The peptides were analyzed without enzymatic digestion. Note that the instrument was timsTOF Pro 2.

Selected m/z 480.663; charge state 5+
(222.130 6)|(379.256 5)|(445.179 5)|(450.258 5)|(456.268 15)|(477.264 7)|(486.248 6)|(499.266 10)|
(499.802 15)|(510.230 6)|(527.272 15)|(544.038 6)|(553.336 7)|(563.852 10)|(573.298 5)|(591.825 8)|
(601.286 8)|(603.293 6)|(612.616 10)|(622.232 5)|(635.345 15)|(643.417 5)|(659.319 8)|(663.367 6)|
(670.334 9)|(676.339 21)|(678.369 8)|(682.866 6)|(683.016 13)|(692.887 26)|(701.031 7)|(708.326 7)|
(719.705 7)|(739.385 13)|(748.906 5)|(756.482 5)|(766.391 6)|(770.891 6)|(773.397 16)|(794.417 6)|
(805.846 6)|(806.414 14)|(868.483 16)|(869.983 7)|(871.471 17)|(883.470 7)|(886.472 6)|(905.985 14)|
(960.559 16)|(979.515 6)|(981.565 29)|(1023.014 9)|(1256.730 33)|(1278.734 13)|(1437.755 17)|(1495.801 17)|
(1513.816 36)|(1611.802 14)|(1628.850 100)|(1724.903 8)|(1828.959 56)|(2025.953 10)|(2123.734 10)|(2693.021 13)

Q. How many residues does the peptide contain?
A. 20 residues.

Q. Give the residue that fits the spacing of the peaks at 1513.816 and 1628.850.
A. Observed difference: 115.034. Matching residue: aspartate (D). Residue mass: 115.027.

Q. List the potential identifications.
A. ILKSESLDEEEKLELQRRLA [99%]

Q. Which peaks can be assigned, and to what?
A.
* 477.264 = p-NH3⁵⁺
* 499.266 = b(9)-H2O²⁺
* 499.802 = y(8)²⁺
* 553.336 = b(5)-H2O
* 563.852 = y(9)²⁺
* 643.417 = y(5)
* 692.887 = y(11)²⁺
* 748.906 = b(13)-H2O²⁺
* 756.482 = y(6)
* 806.414 = y(13)-NH3²⁺
* 868.483 = b(8)-H2O
* 871.471 = y(14)²⁺
* 886.472 = b(8)
* 905.985 = y(15)-H2O²⁺
* 979.515 = y(16)²⁺
* 981.565 = y(8)-NH3
* 1023.014 = y(17)²⁺
* 1495.801 = y(12)-H2O
* 1513.816 = y(12)
* 1611.802 = y(13)-NH3
* 1628.850 = y(13)
* 1724.903 = y(14)-NH3
* 1828.959 = y(15)

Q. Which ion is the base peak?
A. The peak at m/z 1628.850 is assigned to y(13), which represents the last 13 residues (DEEEKLELQRRLA), charge 1+.

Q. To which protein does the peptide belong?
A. cAMP regulated phosphoprotein 21 (Arpp21, A0A0G2JVX9), residues 27 to 46.

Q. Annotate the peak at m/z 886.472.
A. m/z 886.472: b(8), the first 8 residues (ILKSESLD), charge 1+.

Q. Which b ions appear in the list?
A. b8.